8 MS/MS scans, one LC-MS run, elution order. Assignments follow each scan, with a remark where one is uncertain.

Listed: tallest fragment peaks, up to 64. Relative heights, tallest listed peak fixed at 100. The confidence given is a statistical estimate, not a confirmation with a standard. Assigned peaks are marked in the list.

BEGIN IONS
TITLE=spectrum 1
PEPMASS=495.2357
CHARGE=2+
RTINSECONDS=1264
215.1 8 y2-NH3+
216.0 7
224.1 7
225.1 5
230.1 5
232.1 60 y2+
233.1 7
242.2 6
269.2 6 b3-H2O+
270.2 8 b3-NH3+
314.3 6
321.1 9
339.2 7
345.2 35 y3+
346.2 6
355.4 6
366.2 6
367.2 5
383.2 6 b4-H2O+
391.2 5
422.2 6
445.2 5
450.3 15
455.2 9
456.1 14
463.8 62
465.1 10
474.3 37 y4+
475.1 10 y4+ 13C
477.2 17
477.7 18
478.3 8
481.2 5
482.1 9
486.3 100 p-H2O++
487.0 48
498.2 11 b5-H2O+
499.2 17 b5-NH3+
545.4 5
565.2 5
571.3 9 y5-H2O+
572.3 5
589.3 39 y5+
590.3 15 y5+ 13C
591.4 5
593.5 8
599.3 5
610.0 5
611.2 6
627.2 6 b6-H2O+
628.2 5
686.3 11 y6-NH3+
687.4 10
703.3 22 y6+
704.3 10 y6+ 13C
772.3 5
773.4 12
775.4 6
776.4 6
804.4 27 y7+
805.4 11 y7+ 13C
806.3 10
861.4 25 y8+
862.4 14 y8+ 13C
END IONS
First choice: QGTNDEIGR (confident, 99%)
PTMs: none
Elemental formula: C38H64N14O17
Precursor error: -0.5 ppm
Specificity: one end was not made by the enzyme

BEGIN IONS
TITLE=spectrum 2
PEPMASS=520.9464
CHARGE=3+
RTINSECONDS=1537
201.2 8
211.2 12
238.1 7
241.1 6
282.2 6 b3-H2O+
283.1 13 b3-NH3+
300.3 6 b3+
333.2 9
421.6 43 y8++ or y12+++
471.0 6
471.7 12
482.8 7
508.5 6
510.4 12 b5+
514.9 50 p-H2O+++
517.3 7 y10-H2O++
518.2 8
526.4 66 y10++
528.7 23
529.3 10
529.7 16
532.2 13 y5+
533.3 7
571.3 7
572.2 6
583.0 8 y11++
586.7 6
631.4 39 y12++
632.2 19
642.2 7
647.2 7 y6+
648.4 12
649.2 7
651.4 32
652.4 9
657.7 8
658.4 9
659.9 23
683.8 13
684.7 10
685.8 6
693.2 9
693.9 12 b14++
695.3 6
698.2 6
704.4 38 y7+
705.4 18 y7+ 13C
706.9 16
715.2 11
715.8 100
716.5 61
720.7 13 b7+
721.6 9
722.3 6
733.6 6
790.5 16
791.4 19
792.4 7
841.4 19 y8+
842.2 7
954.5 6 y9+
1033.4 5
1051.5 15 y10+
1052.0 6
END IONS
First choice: NGKPLPIHGDGSNVR (confident, 99%)
PTMs: none
Elemental formula: C66H109N23O21
Precursor error: +0.3 ppm
Specificity: one end was not made by the enzyme

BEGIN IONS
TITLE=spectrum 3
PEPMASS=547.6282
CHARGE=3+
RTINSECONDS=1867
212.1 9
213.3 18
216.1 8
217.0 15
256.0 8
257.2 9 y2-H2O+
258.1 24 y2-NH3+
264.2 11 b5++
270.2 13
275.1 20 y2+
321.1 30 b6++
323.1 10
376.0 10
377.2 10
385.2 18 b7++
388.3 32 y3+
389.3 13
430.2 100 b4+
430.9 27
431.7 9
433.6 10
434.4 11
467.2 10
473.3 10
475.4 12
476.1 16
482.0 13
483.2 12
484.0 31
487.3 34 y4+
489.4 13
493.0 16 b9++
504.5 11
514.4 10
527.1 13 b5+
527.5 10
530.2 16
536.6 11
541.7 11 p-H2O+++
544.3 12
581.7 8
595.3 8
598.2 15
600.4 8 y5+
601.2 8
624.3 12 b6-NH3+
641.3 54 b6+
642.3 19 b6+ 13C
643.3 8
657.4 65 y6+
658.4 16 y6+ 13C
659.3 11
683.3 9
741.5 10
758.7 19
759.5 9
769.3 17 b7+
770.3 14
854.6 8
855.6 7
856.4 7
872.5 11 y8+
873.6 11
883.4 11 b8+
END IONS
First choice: GRTDPNQNTGIVIQK (confident, 99%)
PTMs: none
Elemental formula: C68H117N23O24
Precursor error: -0.9 ppm
Specificity: one end was not made by the enzyme

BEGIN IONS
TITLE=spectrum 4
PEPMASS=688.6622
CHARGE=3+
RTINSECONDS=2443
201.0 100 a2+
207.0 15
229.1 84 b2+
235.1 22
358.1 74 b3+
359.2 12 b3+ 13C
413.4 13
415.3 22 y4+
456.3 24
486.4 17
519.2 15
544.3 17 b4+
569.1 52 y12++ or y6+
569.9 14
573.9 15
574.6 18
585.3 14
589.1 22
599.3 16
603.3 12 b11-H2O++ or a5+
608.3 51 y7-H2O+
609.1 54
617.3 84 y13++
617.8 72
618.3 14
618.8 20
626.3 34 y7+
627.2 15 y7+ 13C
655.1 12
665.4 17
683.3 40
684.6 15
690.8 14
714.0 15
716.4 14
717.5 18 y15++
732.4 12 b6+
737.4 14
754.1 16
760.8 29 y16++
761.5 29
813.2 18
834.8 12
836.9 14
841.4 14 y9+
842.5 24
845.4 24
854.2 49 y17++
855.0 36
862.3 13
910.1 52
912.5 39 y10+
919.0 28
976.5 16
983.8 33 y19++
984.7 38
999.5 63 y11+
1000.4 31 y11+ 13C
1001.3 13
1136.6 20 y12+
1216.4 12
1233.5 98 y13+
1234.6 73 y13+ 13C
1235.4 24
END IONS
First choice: PMEWSTVPHSASQGPGPNGK (fairly confident, 90%)
PTMs: none
Elemental formula: C89H134N26O29S
Precursor error: +5.7 ppm

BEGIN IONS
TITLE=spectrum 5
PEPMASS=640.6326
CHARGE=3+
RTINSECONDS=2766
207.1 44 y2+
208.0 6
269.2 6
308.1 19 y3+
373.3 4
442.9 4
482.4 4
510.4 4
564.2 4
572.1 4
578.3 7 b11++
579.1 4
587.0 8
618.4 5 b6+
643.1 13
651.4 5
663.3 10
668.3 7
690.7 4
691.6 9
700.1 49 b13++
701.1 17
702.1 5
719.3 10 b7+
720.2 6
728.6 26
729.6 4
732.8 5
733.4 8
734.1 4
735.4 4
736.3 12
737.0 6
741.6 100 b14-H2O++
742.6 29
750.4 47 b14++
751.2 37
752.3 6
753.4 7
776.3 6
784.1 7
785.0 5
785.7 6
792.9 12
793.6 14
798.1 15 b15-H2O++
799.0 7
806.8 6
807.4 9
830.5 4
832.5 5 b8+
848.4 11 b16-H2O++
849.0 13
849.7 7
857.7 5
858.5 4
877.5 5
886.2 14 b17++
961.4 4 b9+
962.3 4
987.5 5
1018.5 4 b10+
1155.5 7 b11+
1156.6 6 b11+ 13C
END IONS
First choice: KGEATMTLEGHQDTITGM (confident, 99%)
PTMs: none
Elemental formula: C78H130N22O30S2
Precursor error: -0.3 ppm
Specificity: one end was not made by the enzyme

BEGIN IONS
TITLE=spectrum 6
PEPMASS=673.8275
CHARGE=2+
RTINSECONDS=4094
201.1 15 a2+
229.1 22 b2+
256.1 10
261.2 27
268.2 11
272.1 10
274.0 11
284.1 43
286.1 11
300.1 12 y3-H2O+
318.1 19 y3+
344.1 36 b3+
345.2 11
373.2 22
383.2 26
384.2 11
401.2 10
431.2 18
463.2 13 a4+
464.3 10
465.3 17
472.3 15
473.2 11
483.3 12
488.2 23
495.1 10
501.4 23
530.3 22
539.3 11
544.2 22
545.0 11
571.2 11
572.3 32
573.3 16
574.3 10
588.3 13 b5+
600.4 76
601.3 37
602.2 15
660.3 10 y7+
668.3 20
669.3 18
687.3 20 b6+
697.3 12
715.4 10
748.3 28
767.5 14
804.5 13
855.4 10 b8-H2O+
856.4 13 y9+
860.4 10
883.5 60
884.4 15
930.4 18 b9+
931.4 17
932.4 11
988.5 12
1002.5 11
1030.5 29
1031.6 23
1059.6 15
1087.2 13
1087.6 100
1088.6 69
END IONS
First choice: LDDFPVADGVEVA (leaning, 65%) / anything else (doubtful, 35%)

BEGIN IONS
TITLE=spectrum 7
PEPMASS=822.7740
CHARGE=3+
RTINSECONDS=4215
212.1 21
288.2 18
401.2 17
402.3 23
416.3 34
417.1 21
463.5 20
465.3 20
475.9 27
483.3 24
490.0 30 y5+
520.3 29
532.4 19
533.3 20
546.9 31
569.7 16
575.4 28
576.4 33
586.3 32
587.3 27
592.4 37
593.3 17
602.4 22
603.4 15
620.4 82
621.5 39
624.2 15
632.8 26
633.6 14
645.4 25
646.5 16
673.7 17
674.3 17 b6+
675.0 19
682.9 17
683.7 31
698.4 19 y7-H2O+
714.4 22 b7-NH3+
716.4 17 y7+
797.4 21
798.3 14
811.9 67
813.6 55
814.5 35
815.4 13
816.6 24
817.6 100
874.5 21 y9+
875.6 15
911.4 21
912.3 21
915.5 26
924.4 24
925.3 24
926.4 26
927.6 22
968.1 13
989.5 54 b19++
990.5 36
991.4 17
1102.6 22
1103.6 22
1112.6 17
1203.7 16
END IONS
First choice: ANELFVGRVAM[+15.9949]IGFAASLLGEALT (tentative, 45%) / anything else (tentative, 55%)

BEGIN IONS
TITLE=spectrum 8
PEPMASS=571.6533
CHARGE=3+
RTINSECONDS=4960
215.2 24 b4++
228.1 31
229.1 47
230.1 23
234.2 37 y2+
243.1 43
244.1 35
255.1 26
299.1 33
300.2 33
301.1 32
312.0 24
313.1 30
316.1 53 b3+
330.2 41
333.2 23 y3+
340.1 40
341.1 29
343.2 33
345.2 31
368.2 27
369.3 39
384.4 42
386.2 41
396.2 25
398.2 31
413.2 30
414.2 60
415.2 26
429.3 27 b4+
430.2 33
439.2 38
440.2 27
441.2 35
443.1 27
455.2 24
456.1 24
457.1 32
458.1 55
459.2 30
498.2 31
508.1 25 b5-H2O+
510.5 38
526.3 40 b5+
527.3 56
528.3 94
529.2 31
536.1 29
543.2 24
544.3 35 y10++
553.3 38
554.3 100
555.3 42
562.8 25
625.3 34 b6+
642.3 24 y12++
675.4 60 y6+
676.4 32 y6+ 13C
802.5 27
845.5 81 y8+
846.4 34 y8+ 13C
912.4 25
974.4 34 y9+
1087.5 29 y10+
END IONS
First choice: SVELPVLEGLENVVSK via the M+1 peak (confident, 99%)
PTMs: none
Elemental formula: C76H130N18O26

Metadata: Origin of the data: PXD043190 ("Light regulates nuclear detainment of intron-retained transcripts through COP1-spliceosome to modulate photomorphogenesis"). Organism: Arabidopsis thaliana. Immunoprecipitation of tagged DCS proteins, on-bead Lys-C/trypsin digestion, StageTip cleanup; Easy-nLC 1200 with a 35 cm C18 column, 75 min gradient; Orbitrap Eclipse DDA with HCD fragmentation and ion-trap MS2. Conditions of this sample: genotype: DCS6 overexpression (YFP tag); treatment: immunoprecipitation bait DCS6 (YFP tag). Proteins were digested with trypsin. Fragmentation | HCD. MS2 resolution: low (0.5 m/z tolerance).